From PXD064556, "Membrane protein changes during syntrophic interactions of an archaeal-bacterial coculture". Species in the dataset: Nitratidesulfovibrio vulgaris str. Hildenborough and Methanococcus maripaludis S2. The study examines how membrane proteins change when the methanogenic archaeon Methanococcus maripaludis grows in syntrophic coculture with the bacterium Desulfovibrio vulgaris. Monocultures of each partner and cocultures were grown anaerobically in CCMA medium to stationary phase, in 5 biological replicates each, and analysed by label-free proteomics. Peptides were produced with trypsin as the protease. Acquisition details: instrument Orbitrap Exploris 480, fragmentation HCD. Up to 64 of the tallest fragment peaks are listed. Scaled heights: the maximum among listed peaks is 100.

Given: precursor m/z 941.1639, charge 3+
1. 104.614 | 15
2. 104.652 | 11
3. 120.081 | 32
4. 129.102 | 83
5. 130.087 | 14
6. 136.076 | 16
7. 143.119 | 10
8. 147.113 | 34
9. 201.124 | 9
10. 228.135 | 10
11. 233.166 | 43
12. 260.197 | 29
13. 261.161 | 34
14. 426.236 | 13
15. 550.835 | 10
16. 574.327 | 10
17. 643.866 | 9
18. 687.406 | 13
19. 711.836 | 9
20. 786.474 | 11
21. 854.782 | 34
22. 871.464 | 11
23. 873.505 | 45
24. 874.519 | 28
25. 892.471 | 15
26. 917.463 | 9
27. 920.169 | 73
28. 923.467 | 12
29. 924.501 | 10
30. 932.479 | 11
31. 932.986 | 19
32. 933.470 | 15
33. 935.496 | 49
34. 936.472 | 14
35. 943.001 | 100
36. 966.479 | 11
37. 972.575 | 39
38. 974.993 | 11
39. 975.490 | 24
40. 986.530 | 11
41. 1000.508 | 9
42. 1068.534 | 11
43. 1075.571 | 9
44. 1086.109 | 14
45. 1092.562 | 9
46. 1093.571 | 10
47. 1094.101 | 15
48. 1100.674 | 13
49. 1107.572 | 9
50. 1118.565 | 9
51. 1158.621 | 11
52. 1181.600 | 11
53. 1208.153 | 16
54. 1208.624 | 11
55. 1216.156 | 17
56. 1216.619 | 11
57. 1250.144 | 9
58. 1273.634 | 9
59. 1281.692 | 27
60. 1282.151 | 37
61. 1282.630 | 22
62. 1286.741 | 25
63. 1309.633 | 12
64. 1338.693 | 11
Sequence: FLM[Oxidation]DESKDVNINIGEKVSVLNAEIK, probability 99%
Theoretical neutral mass: 2820.4579 Da
Mass error: +4.2 ppm
From protein: S-layer protein (slp, Q6M088)
Location: 452-476
Species: Methanococcus maripaludis
Neutral mass: 2820.470 Da
Interpreted peaks: 120.081 immonium F; 129.102 y1-H2O; 130.087 y1-NH3; 147.113 y1; 233.166 a2; 260.197 y2; 261.161 b2; 550.835 y10++; 574.327 y5; 643.866 y12++; 687.406 y6; 711.836 b12++; 786.474 y7; 873.505 y8; 935.496 precursor-NH3+++; 966.479 b17-NH3++; 972.575 y9; 974.993 b17++; 975.490 b17++ 13C; 1100.674 y10; 1181.600 b21++; 1208.624 b22-NH3++; 1286.741 y12